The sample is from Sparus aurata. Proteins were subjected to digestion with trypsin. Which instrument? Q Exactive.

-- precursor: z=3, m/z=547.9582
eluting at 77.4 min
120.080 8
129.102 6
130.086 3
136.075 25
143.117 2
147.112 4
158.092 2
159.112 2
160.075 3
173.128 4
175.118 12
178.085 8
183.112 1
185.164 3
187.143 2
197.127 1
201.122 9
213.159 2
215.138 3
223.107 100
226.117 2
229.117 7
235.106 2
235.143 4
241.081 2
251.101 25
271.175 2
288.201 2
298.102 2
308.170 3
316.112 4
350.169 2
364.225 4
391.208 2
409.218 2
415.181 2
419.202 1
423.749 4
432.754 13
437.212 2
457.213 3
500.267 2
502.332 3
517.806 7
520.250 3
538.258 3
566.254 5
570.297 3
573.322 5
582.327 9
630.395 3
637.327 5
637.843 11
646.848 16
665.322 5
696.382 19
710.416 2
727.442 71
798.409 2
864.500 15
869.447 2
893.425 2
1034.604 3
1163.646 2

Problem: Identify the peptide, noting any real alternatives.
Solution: SYVEEGLHPQTIIR 0.99

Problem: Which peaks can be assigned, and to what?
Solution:
immonium Y: 136.075
y1-NH3+: 158.092
y1+: 175.118
int TI-CO: 187.143
int TI-H2O: 197.127
int VE-CO: 201.122
int TI: 215.138
a2+: 223.107
int PQ: 226.117
int VE: 229.117
b2+: 251.101
y2-NH3+: 271.175
y2+: 288.201
int EEG-H2O: 298.102
int GLH: 308.170
int EEG: 316.112
b3+: 350.169
y6++: 364.225
int VEEG: 415.181
y7-H2O++: 423.749
y7++: 432.754
int EGLH: 437.212
y4+: 502.332
y9++: 517.806
y10-H2O++: 573.322
y10++: 582.327
y5+: 630.395
y11-H2O++: 637.843
y11++: 646.848
y12++: 696.382
y6-NH3+: 710.416
y6+: 727.442
y7+: 864.500
y9+: 1034.604
y10+: 1163.646

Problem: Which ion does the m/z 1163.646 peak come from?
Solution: The peak at m/z 1163.646 belongs to y10+, i.e. the last 10 residues (EGLHPQTIIR), charge 1+.

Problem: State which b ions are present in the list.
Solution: b2 and b3.